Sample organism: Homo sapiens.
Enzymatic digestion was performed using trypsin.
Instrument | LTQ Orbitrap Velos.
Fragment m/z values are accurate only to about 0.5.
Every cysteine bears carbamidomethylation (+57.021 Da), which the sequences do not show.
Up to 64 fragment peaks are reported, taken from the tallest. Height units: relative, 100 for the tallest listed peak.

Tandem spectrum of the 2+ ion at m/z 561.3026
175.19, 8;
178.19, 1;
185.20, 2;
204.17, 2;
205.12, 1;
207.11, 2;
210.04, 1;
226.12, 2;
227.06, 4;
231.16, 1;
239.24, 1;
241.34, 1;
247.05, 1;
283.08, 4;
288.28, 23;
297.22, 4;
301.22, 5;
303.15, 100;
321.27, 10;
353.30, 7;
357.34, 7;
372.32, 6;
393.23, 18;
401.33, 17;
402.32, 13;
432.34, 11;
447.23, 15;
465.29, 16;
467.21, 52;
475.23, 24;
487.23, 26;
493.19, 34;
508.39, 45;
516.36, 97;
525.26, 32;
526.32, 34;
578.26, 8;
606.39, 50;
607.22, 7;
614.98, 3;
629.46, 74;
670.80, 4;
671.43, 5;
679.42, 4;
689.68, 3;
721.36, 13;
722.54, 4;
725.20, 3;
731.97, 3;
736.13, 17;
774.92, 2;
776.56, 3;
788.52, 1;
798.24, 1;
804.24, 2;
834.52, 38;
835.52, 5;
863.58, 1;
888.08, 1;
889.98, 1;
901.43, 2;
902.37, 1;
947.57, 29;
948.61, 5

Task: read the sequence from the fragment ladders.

Precursor at m/z 561.3026 and 2+, hence neutral mass 1120.591 Da.

Reading from the C-terminal end, the y series starts at water plus a proton (19.018):
y1 175.19: +156.17 = R
y2 288.28: +113.09 = L/I
y3 401.33: +113.05 = L/I
y4 516.36: +115.03 = D
y5 679.42: +163.06 = Y
From the last y ion to the whole peptide (MH+): 442.18 = a stretch of undetermined residues

Start at 1.007 (a proton) and follow the b series from the N-terminus:
b(n) 301.22: +300.21 = possibly H + Y, or N + W (order not shown)
b(n) 372.32: +71.10 = A
b(n) 606.39: +234.07 = possibly A + Y, or F + S, or H + P, or M(+15.99) + S (order not shown)
b(n) 721.36: +114.97 = D
b(n) 834.52: +113.16 = L/I
b(n) 947.57: +113.05 = L/I
Interval from the last b ion to the full peptide (MH+ less H2O): 156.02 = R

The complement of y 679.42 lies 70.87 from b 372.32: A

Reading, N- to C-terminus: [gap 300.21]AAYDLLR (unresolved stretches are given as masses). Mass does not tell L from I, so L stands for either.

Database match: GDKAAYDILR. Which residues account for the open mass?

GDK accounts for the 300.21 gap (calc. 300.143).
Its calculated mass is 1120.588 Da, and the precursor gives 1120.591.

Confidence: very high, 99%
Fragment ions:
mz,ion
175.19,y1
283.08,b3-H2O
288.28,y2
301.22,b3
372.32,b4
401.33,y3
475.23,y8²⁺
516.36,y4
606.39,b6
607.22,b6 isotope
679.42,y5
721.36,b7
722.54,b7 isotope
834.52,b8
835.52,b8 isotope
947.57,b9
948.61,b9 isotope